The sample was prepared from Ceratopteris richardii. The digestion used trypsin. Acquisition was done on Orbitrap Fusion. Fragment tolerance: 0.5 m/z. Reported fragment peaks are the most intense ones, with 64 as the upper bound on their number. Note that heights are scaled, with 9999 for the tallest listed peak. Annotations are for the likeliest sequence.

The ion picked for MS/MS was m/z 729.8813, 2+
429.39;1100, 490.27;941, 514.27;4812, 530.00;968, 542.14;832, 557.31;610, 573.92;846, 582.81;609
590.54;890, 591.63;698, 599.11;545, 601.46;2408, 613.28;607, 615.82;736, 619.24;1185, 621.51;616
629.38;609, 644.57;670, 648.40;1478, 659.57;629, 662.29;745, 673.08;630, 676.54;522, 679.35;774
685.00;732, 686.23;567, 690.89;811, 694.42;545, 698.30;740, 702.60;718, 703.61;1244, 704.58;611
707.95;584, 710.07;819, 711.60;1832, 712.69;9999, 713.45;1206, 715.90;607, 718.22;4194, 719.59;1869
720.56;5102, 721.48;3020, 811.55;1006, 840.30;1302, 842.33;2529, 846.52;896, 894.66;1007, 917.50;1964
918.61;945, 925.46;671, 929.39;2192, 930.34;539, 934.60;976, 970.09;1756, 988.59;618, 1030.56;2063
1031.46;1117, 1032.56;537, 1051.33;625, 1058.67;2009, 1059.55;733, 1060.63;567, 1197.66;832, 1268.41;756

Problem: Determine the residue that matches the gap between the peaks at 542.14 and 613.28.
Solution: The two peaks differ by 71.14; this matches alanine (A), residue mass 71.04.

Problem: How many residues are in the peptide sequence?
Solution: The peptide is 13 residues long.

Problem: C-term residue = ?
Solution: Arginine, i.e. R.

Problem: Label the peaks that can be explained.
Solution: y4 at 490.27 | y5 at 619.24 | y6 at 718.22 | y7 at 846.52 | y8 at 917.50 | y9 at 1030.56 | y11 2+ at 629.38 | b4 at 429.39 | b5 at 542.14 | b6 at 613.28 | b8 at 840.30 | b11 at 1197.66 | a5 at 514.27 | parent-H2O 2+ at 720.56 | y8 M+1 at 918.61 | y9 M+1 at 1031.46

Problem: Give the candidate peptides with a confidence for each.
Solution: SNQVIAQVEDLSR [99%]

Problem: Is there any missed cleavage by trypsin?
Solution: Missed sites: 0.